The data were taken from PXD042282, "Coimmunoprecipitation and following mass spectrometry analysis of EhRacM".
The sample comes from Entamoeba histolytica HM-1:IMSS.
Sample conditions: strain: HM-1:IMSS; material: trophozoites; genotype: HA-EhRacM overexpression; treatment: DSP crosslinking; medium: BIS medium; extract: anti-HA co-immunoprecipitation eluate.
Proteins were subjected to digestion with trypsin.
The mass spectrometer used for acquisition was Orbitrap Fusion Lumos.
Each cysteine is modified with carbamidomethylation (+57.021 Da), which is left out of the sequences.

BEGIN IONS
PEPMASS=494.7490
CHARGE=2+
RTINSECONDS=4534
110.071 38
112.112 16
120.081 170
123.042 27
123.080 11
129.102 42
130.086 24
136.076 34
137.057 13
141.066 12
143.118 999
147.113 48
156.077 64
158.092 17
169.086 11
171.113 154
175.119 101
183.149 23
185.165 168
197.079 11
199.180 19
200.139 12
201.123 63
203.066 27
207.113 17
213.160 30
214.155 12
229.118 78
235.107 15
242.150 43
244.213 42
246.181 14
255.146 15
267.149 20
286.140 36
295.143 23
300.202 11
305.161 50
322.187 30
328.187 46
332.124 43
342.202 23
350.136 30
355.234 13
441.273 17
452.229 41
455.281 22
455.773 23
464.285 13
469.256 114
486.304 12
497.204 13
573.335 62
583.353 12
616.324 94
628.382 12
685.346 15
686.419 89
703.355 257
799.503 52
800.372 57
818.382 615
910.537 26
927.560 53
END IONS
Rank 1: GIDSFFFR
Estimated probability: 0.99
Modifications: none | Intensity explained: 72% | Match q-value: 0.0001 | Source protein: Eukaryotic translation initiation factor 4E, putative (EHI_040280, C4M2F7) | Residues: 64-71 | Organism: Entamoeba histolytica | Precursor neutral mass: 987.483 Da
Assignments: imm F 120.081, a2 143.118, y1-NH3 158.092, b2 171.113, y1 175.119, int(ID-CO) 201.123, int(DS) 203.066, int(SF-CO) 207.113, int(ID) 229.118, int(SF) 235.107, int(FF-CO) 267.149, b3 286.140, int(FF) 295.143, y2-NH3 305.161, y2 322.187, int(DSF-H2O) 332.124, int(DSF) 350.136, y3-NH3 452.229, y3 469.256, int(DSFF) 497.204, y4 616.324, y5-H2O 685.346, y5 703.355, y6-H2O 800.372, y6 818.382